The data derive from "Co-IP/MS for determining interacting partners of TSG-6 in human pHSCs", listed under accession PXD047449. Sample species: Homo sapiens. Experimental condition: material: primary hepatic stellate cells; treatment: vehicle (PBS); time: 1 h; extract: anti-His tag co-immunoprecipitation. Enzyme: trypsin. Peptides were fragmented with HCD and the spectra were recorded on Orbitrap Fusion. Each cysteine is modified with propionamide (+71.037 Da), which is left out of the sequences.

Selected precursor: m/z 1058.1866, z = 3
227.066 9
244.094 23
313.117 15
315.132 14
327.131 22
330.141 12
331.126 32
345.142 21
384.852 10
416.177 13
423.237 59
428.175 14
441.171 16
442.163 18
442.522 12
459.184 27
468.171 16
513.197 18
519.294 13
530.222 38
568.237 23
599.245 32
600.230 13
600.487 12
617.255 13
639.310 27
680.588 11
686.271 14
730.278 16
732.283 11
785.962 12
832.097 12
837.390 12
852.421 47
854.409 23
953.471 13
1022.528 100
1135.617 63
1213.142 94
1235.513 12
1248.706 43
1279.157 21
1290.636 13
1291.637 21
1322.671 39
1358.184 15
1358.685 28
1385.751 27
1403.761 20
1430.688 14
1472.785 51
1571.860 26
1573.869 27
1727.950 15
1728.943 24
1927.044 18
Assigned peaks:
y3+ +FTR 423.24
y5+ +TD 639.31
y7+ +NV 852.42
y9+ +GI 1022.53
y10+ +L 1135.62
y11+ +L 1248.71
y12+ +H 1385.75
y13+ +S 1472.79
y14+ +V 1571.86
y15+ +K(fo) 1727.95
y17+ +AQ 1927.04
y22++ 1213.14
b3+ +NTD 331.13
b4+ +Q 459.18
b5+ +A 530.22
b6+ +S 617.26
b3-H2O+ 313.12
b4-H2O+ 441.17
b4-NH3+ 442.16
b5-NH3+ 513.20
b6-H2O+ 599.25
b6-NH3+ 600.23
b7-H2O+ 730.28
DQ internal 244.09
DQA internal 315.13
PDN internal 327.13
TDQ internal 345.14
TDQA internal 416.18
PDNT internal 428.18
y15+ isotope 1728.94
Shortlist:
* NTDQASMPDNTAAQK(fo)VSHLLGINVTDFTR	85%
* other	15%
Molecular formula: C133H214N40O48S | Calculated monoisotopic mass: 3171.5255 Da | Precursor mass error: +3.9 ppm | Matched intensity: 69% | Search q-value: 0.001 | Protein match: Myosin-9 (MYH9, P35579) | Residues: 359-387 | Organism: Homo sapiens | Residues whose order the peaks leave open: N1-D3, P8-A12, A13-Q14, G21-I22, N23-V24, T25-D26, F27-R29